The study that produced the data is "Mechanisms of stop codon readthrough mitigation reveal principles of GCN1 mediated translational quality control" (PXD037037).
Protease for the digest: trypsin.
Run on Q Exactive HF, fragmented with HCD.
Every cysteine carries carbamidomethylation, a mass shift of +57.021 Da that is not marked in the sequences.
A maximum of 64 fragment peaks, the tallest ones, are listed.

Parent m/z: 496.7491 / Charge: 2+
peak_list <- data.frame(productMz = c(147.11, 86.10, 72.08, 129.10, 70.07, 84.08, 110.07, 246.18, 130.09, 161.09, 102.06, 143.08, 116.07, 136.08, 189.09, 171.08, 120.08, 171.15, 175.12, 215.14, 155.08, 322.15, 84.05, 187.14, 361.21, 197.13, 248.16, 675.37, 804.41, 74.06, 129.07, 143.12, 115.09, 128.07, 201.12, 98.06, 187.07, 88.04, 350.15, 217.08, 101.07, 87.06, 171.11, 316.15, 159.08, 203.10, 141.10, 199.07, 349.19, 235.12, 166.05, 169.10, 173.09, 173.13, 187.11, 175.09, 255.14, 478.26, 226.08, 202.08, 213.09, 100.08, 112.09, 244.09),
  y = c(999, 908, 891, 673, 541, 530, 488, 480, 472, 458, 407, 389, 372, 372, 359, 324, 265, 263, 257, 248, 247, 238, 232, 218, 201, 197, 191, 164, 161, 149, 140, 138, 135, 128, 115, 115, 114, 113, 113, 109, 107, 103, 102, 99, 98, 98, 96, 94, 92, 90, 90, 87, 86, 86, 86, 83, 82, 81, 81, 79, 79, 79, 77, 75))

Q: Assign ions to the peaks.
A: 147.11 y1 +K | 246.18 y2 +V | 361.21 y3 +D | 675.37 y6 +NSI | 804.41 y7 +E | 189.09 b2 +ST | 129.10 y1-H2O | 130.09 y1-NH3 | 171.08 b2-H2O | 161.09 a2 | 316.15 int(SID) | 72.08 immonium V | 74.06 immonium T | 84.05 immonium E-H2O | 84.08 immonium K-NH3 | 86.10 immonium L/I | 87.06 immonium N | 88.04 immonium D | 102.06 immonium E

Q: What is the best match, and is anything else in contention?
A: STENSIDVK
Assignment confidence: 0.99

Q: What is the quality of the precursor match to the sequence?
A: The theoretical m/z is 496.7484, which gives an error of +1.5 ppm.

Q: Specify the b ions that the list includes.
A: b2.

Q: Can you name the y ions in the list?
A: y1, y2, y3, y6 and y7.